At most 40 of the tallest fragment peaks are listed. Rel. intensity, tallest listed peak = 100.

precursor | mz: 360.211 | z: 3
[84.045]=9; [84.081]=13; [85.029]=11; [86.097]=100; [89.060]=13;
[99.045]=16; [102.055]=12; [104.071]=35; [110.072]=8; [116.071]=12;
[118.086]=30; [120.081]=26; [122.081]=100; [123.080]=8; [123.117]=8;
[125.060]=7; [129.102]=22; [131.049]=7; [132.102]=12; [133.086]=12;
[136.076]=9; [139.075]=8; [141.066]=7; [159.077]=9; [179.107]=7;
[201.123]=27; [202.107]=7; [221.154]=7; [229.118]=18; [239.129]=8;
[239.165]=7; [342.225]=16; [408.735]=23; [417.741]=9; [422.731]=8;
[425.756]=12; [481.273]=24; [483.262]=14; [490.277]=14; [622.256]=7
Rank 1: VETDKKFIV (prob. 0.90)
PTMs: none | Elemental formula: C50H83N11O15 | Monoisotopic mass: 1077.6070 Da | From protein: Ral GTPase-activating protein subunit alpha-2 (RALGAPA2, Q2PPJ7) | Species: Homo sapiens | Measured neutral mass: 1077.611 Da
Peak annotations: immonium E-H2O = 84.045; immonium K-NH3 = 84.081; immonium L/I = 86.097; immonium E = 102.055; y1+ = 118.086; immonium F = 120.081; a2+ = 201.123; b2+ = 229.118; y7++ = 425.756; b8++ = 481.273; y8++ = 490.277

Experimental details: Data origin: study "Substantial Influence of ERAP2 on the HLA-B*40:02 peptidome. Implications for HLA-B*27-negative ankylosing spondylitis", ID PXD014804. The biological material was derived from Homo sapiens. Conditions of this sample: strain: HMy2.C1R transfected with HLA-B*40:02; material: B lymphoblastoid cells; extract: HLA class I-bound peptides (W6/32 immunoaffinity, acid elution). Measurement was carried out with no protease digestion. Fragment spectra were generated by HCD and measured on Q Exactive.